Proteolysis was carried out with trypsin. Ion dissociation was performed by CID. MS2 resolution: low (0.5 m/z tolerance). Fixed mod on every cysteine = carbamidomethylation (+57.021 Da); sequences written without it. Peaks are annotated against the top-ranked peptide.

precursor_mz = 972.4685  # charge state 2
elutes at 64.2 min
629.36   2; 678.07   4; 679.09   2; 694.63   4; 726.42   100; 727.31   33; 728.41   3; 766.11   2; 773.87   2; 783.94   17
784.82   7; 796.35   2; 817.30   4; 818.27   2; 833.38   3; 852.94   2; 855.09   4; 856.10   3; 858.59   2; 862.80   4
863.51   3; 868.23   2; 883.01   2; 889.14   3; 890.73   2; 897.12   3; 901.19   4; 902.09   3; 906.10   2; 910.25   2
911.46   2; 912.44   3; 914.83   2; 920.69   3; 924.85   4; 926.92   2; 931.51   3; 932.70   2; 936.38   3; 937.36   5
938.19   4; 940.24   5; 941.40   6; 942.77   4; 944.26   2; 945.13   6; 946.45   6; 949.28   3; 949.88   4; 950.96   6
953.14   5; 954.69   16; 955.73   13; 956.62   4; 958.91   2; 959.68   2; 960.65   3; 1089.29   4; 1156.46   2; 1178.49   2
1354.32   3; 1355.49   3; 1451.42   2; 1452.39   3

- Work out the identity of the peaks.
  1089.29 y9, 1354.32 y12, 1451.42 y13, 726.42 y13 2+, 855.09 b8, 1178.49 b11, 783.94 b7 or y14 2+, 1355.49 y12 isotope, 1452.39 y13 isotope

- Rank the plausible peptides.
  - DYVDPPPAPLIDM[Oxidation]DELK (good)

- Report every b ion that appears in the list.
  b8 and b11.

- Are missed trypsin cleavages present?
  No, none.

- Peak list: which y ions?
  y9, y12 and y13.